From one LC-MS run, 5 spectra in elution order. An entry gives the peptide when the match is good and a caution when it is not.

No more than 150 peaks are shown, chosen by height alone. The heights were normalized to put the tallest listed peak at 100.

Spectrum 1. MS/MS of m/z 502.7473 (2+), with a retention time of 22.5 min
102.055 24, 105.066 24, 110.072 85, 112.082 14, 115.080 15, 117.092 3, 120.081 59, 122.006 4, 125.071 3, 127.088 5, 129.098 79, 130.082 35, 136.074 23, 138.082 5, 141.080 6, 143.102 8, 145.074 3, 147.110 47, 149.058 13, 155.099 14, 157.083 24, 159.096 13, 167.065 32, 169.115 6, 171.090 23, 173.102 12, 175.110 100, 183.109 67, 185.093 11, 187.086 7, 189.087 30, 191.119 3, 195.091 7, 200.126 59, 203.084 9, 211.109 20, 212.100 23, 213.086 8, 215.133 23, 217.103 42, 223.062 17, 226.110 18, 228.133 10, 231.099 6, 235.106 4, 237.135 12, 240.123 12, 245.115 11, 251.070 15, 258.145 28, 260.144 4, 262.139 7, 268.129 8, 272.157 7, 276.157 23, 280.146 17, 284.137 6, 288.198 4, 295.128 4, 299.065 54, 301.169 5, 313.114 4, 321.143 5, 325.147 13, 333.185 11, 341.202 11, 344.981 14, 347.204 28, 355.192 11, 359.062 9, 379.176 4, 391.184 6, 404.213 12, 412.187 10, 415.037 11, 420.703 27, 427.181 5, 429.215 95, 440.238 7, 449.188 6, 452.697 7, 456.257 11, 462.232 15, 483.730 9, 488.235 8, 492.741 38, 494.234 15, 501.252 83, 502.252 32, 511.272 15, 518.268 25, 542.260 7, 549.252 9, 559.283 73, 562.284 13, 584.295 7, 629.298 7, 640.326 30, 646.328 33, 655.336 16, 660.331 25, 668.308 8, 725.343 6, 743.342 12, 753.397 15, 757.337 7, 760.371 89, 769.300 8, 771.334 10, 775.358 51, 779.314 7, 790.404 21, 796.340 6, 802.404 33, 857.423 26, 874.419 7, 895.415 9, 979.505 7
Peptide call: TEKSAPDEK
Posterior probability: 80%
Lower-ranked matches: FPNQNQTR [10%]
Neutral mass: 1003.480 Da
Marked peaks, assuming the first: E immonium (102.055); y(1)+ (147.110); b(2)-H2O+ (213.086); b(2)+ (231.099); y(2)-H2O+ (258.145); y(2)+ (276.157); y(5)++ (280.146); y(3)+ (391.184); y(4)+ (488.235); prec-NH3++ (494.234); y(5)+ (559.283)

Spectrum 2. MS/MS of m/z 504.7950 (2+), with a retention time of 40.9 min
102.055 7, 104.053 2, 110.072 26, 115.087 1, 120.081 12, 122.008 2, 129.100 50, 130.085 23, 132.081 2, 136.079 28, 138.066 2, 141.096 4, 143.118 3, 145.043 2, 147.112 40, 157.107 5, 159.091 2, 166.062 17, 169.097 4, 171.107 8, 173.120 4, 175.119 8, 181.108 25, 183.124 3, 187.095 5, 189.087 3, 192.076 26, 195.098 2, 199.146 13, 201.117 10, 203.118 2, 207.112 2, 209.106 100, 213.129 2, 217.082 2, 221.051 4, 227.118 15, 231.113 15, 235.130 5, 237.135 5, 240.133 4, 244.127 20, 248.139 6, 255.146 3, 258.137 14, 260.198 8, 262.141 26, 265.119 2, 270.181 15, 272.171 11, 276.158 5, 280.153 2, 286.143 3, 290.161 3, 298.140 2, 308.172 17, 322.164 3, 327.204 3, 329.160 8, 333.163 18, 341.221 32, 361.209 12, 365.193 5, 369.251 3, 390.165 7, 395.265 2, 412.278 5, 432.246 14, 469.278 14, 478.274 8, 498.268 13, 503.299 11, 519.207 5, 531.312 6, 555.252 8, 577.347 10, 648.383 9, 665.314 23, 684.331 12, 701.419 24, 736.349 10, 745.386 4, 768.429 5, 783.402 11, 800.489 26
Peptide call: AHVGLVAVDK
Posterior probability: 99%
PTMs: none
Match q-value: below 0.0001
Neutral mass: 1007.575 Da
Marked peaks: H immonium (110.072); y(1)-NH3+ (130.085); y(1)+ (147.112); a(2)+ (181.108); b(2)+ (209.106); HV internal (237.135); y(2)-H2O+ (244.127); y(2)+ (262.141); VGL internal (270.181); b(3)-H2O+ (290.161); b(3)+ (308.172); GLVA internal (341.221); y(3)+ (361.209); b(4)+ (365.193); VGLV internal (369.251); y(4)+ (432.246); y(9)++ (469.278); b(5)+ (478.274); y(5)+ (531.312); b(6)+ (577.347); b(7)+ (648.383); y(7)+ (701.419); y(8)+ (800.489)

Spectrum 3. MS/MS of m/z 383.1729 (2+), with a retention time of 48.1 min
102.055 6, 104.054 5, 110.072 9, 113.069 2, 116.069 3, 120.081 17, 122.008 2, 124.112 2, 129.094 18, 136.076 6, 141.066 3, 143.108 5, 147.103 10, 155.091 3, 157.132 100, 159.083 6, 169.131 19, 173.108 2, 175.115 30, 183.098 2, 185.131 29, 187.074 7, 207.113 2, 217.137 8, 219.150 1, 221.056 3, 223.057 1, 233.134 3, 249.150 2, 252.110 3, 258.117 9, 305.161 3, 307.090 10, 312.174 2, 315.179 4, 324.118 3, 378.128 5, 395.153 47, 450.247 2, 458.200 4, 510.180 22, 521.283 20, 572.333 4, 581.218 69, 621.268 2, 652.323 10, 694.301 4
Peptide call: ALADAC(+45.99)R
Posterior probability: 99%
PTMs: methylthio (MMTS) blocking on C6
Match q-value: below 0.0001
Protein: Stress-induced-phosphoprotein 1 (STIP1, A0A8V0X7X7)
Neutral mass: 764.331 Da
Marked peaks: a(2)+ (157.132); b(2)+ (185.131); AD internal (187.074); y(2)-NH3+ (307.090); y(2)+ (324.118); y(3)-NH3+ (378.128); y(3)+ (395.153); y(4)+ (510.180); y(5)+ (581.218); y(6)+ (694.301)

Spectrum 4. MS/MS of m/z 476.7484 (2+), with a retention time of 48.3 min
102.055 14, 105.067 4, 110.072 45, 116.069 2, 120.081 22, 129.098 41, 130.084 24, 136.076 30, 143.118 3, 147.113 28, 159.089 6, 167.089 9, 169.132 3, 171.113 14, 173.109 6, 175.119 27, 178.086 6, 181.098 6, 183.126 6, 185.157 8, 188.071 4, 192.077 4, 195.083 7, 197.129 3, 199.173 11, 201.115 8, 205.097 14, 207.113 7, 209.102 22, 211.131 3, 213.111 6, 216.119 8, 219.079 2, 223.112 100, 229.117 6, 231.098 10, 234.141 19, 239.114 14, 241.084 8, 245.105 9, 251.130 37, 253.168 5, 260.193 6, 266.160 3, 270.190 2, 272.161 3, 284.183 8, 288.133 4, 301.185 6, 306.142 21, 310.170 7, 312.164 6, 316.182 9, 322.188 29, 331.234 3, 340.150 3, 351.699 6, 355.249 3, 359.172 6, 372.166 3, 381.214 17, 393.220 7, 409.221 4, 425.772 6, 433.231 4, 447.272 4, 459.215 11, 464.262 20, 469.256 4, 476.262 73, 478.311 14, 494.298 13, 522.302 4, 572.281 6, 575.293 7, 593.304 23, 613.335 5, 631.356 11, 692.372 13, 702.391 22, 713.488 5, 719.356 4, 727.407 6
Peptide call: SYAHLFSK
Posterior probability: 99%
PTMs: none
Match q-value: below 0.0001
Neutral mass: 951.482 Da
Marked peaks: H immonium (110.072); F immonium (120.081); y(1)-NH3+ (130.084); Y immonium (136.076); y(1)+ (147.113); y(2)+ (234.141); y(5)++ (316.182); AHL internal (322.188); y(6)++ (351.699); YAH internal (372.166); y(3)+ (381.214); y(7)++ (433.231); AHLF internal (469.256); y(4)+ (494.298); b(5)+ (572.281); y(5)-H2O+ (613.335); y(5)+ (631.356); y(6)+ (702.391); b(6)+ (719.356)
Likely also present: THAVLVALK (2+, m/z 476.30): b(2)+ (239.114); y(3)+ (331.234); b(4)+ (409.221); b(5)+ (522.302); y(7)+ (713.488)

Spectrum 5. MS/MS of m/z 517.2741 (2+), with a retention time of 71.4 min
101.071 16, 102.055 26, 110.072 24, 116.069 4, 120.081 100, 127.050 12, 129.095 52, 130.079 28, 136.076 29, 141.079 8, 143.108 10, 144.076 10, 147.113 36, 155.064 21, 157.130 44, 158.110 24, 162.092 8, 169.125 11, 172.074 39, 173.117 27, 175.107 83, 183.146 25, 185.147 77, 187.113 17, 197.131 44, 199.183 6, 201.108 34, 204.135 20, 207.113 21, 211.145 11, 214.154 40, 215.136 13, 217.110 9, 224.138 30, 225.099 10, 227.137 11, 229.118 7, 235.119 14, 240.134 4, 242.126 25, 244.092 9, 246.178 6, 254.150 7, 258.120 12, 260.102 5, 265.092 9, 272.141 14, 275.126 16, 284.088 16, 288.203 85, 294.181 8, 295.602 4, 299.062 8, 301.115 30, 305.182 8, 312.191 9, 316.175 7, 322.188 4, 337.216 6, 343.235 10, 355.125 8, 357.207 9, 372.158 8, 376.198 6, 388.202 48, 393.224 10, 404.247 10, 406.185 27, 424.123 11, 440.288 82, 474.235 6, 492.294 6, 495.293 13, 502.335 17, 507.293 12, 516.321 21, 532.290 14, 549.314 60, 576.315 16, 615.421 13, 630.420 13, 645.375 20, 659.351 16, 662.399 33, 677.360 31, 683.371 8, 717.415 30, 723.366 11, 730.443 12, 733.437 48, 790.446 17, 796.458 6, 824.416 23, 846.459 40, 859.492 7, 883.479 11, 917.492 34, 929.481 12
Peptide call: NGEALGVAFR
Posterior probability: 99%
PTMs: none
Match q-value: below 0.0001
Protein: Nuclear calmodulin-binding protein (URP, Q9YHD2)
Neutral mass: 1032.534 Da
Marked peaks: E immonium (102.055); F immonium (120.081); a(2)+ (144.076); b(2)+ (172.074); b(3)-NH3+ (284.088); b(3)+ (301.115); y(2)+ (322.188); b(4)-NH3+ (355.125); y(3)-NH3+ (376.198); y(3)+ (393.224); y(4)+ (492.294); y(5)-NH3+ (532.290); y(5)+ (549.314); y(6)-NH3+ (645.375); y(6)+ (662.399); y(7)+ (733.437)

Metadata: Material from Gallus gallus was analysed. The study asks how chicken astrovirus infection, linked to white chick syndrome, changes the spleen proteome. Twenty-one-day-old specific-pathogen-free White Leghorn chickens were orally infected with the virus or given PBS, and spleens taken 4 days later were compared by label-free quantitative proteomics and integrated with earlier RNA-seq data. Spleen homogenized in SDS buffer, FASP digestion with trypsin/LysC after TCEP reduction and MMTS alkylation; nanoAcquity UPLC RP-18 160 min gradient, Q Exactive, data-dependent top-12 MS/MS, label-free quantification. Sample details: strain: specific-pathogen-free White Leghorn; material: spleen; time: 4 days post-infection. The proteins were cleaved with trypsin. The spectra were recorded on Q Exactive.